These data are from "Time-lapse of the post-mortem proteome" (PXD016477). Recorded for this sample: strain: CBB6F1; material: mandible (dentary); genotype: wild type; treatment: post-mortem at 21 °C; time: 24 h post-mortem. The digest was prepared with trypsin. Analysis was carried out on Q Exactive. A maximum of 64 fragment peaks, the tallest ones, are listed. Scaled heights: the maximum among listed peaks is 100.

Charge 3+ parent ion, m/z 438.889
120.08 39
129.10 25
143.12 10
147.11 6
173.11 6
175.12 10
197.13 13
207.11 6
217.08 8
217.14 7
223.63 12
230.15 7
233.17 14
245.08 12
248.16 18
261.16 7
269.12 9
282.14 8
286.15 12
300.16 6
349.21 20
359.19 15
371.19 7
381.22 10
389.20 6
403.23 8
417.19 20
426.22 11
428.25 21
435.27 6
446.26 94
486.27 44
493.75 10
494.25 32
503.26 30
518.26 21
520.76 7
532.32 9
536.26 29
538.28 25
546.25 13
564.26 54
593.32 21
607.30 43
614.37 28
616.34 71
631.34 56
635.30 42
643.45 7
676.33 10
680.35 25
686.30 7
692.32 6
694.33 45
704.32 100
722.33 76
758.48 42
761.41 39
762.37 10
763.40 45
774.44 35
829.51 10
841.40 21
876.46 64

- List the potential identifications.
  ERMFASFPTTK (near certain)

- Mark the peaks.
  [(147.11, "y(1) +K"), (248.16, "y(2) +T"), (349.21, "y(3) +T"), (446.26, "y(4) +P"), (223.63, "y(4)²⁺"), (680.35, "y(6) +SF"), (286.15, "b(2) +ER"), (417.19, "b(3) +M"), (564.26, "b(4) +F"), (635.30, "b(5) +A"), (722.33, "b(6) +S"), (129.10, "y(1)-H2O"), (230.15, "y(2)-H2O"), (428.25, "y(4)-H2O"), (269.12, "b(2)-NH3"), (546.25, "b(4)-H2O"), (704.32, "b(6)-H2O"), (389.20, "a(3)"), (536.26, "a(4)"), (607.30, "a(5)"), (694.33, "a(6)"), (282.14, "int(PTT-H2O)"), (300.16, "int(PTT)"), (120.08, "imm. F")]